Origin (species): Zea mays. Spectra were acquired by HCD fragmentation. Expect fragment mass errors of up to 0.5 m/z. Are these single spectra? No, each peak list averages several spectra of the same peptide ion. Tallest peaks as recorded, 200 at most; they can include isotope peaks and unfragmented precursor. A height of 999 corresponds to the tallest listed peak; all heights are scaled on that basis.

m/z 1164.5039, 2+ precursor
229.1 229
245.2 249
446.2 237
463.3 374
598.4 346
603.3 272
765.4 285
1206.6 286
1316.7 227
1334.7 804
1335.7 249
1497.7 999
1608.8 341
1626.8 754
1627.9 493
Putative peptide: MLN[+0.9840]DGAVEYEDGTPATEAQMGK
Assignment confidence: 75%
Alternative assignments: MLNDGAVEYEDGTPATEAQ[+0.9840]MGK, 15%
Identified fragments (first sequence): y4+ (463.3); y13+ (1334.7); y14+ (1497.7); y15+ (1626.8); b2+ (245.2); b6+ (603.3); y4-NH3+ (446.2); y13-H2O+ (1316.7); y13+ isotope (1335.7); y15+ isotope (1627.9)